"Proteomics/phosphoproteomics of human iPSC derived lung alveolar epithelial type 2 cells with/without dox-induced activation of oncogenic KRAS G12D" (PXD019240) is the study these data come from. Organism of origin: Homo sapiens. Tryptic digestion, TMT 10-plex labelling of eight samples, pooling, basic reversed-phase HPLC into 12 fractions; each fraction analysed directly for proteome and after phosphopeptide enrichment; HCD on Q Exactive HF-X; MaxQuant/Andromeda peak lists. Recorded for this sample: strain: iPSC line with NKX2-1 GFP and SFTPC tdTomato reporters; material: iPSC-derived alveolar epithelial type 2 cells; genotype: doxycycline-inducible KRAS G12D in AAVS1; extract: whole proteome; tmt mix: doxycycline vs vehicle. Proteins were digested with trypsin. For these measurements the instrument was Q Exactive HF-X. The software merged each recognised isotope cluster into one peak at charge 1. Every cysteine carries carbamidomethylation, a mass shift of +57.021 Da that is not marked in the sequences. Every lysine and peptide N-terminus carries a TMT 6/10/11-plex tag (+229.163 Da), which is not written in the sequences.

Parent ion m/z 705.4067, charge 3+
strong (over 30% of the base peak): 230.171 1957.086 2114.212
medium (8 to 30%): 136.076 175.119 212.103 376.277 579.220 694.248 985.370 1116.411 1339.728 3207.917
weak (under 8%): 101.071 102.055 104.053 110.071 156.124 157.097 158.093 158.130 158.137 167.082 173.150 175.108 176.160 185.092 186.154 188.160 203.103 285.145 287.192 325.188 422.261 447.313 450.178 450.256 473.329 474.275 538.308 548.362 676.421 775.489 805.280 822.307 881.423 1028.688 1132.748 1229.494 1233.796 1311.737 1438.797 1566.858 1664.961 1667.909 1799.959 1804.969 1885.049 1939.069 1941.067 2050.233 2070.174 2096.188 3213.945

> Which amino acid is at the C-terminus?
Lysine (K).

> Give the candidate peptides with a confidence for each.
GYTNSETKVQTAK (prob. 99%)

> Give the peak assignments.
101.071 Q immonium, 102.055 E immonium, 136.076 Y immonium, 230.171 whole tag, 287.192 b1, 376.277 y1, 422.261 a2, 447.313 y2, 450.256 b2, 548.362 y3, 676.421 y4, 775.489 y5, 881.423 b6, 1132.748 y6, 1233.796 y7, 1311.737 a8, 1339.728 b8, 1438.797 b9, 1566.858 b10, 1664.961 y11, 1667.909 b11, 2114.212 p

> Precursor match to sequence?
From the calculated m/z, 705.4069, an error of -0.2 ppm follows.

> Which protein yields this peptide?
Serine/arginine-rich splicing factor 12 (SRSF12, Q8WXF0), residues 230 to 242.